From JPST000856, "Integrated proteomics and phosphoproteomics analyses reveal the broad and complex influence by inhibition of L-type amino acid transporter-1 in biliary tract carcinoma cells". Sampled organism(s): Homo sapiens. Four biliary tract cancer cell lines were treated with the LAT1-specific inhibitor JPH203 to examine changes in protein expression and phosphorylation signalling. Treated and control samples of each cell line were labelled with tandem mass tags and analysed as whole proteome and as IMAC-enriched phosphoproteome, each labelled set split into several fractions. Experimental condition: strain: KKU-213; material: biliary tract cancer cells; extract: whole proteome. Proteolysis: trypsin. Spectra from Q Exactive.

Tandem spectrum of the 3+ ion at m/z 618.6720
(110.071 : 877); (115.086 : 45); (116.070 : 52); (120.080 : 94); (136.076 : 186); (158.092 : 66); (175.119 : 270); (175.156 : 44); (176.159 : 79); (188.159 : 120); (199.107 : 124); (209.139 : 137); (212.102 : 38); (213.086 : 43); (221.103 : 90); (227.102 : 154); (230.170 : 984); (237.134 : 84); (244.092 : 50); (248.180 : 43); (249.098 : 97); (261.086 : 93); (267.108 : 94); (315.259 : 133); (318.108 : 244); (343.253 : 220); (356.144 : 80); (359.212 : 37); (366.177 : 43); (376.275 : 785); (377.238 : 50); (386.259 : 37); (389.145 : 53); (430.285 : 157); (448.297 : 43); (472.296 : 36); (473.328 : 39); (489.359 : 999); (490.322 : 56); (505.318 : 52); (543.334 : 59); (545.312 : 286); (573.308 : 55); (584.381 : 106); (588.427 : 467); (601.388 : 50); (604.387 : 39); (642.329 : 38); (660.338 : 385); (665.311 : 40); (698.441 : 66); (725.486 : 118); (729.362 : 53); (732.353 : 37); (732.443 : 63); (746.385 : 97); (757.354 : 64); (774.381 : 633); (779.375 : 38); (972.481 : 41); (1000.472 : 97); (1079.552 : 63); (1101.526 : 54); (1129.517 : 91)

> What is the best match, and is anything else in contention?
(+229.16)-ISN(+0.98)DNPEEHVLK(+229.16)
ID confidence: very high

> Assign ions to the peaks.
m/z 376.275: y1
m/z 489.359: y2
m/z 588.427: y3
m/z 725.486: y4
m/z 343.253: b1
m/z 430.285: b2
m/z 545.312: b3
m/z 660.338: b4
m/z 774.381: b5
m/z 1000.472: b7
m/z 1129.517: b8
m/z 642.329: b4-H2O
m/z 757.354: b5-NH3
m/z 315.259: a1
m/z 746.385: a5
m/z 972.481: a7
m/z 1101.526: a8
m/z 199.107: int. PE-CO
m/z 209.139: int. HV-CO
m/z 212.102: int. NP
m/z 227.102: int. PE
m/z 237.134: int. HV
m/z 249.098: int. EH-H2O
m/z 267.108: int. EH
m/z 356.144: int. PEE
m/z 366.177: int. EHV
m/z 110.071: immonium H
m/z 230.170: tag ion